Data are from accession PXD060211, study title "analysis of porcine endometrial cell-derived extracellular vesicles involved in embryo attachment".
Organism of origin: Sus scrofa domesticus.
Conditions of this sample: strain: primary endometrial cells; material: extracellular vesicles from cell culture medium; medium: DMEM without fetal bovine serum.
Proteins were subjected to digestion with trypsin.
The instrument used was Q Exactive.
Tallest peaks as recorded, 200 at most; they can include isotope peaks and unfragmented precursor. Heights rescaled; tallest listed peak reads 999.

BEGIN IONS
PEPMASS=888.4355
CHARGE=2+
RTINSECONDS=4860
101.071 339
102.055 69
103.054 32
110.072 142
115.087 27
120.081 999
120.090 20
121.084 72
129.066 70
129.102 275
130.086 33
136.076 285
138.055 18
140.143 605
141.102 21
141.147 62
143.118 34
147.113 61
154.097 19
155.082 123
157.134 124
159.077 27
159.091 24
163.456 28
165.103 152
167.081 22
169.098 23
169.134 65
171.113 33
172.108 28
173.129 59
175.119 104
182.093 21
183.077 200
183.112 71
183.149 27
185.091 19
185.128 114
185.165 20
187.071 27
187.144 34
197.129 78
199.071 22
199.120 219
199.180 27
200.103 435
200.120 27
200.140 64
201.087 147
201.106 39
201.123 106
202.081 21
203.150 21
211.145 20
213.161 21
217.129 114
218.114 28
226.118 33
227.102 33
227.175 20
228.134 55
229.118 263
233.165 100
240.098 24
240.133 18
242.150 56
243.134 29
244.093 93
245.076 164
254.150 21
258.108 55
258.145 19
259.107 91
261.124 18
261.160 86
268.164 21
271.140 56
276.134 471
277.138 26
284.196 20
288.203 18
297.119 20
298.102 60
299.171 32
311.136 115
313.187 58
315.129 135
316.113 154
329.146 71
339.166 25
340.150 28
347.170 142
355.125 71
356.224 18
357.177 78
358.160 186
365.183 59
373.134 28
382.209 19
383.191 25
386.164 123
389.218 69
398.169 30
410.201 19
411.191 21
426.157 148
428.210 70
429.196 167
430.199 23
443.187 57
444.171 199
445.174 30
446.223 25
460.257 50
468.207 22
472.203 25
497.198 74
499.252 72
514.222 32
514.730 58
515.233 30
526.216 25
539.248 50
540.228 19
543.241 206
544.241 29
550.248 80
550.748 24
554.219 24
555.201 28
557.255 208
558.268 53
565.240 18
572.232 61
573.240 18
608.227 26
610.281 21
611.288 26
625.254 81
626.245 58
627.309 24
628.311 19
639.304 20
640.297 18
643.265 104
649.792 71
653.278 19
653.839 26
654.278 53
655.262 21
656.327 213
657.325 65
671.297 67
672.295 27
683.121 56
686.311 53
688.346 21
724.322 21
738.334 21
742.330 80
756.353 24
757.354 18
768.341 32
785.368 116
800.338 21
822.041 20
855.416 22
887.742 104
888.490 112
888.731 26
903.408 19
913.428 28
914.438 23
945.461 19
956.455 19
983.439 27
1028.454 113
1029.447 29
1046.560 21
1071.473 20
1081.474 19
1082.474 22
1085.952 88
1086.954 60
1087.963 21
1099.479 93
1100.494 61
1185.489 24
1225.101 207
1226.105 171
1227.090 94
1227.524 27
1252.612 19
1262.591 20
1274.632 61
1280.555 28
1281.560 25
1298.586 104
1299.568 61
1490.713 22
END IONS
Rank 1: IDEAQVEQDAQALFQA
Probability: 90%
Competing matches: none
Modifications: none | Chemical formula: C76H118N20O29 | Calculated monoisotopic mass: 1774.8374 Da | Explained intensity: 39% | Bonds covered: 12 of 15 | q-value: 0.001 | Measured neutral mass: 1774.856 Da
Assignments: 101.07 -> imm(Q); 102.06 -> imm(E); 120.08 -> imm(F); 121.08 -> imm(F) M+1; 200.10 -> y2-H2O; 201.09 -> y2-NH3; 201.12 -> a2; 218.11 -> y2; 229.12 -> b2; 271.14 -> internal AQA; 298.10 -> internal DEA-H2O; 299.17 -> internal AQV; 311.14 -> internal EAQ-H2O; 313.19 -> internal QAL; 315.13 -> internal QDA; 316.11 -> internal DEA; 329.15 -> internal EAQ; 339.17 -> internal QVE-H2O; 340.15 -> b3-H2O; 347.17 -> y3-H2O; 355.13 -> internal EQD-H2O; 357.18 -> internal QVE; 358.16 -> b3; 365.18 -> y3; 373.13 -> internal EQD; 386.16 -> internal DAQA; 389.22 -> internal LFQ; 411.19 -> b4-H2O; 429.20 -> b4; 430.20 -> b4 M+1; 443.19 -> internal QDAQ; 444.17 -> internal DEAQ; 445.17 -> internal DEAQ M+1; 460.26 -> y4-H2O; 472.20 -> internal VEQD; 539.25 -> b5-H2O; 540.23 -> b5-NH3; 557.26 -> b5; 639.30 -> b6-NH3; 656.33 -> b6; 657.33 -> b6 M+1; 768.34 -> b7-NH3; 785.37 -> b7; 913.43 -> b8; 914.44 -> b8 M+1; 1028.45 -> b9; 1081.47 -> b10-H2O; 1082.47 -> b10-NH3; 1099.48 -> b10; 1280.56 -> b12-H2O; 1281.56 -> b12-H2O M+1; 1298.59 -> b12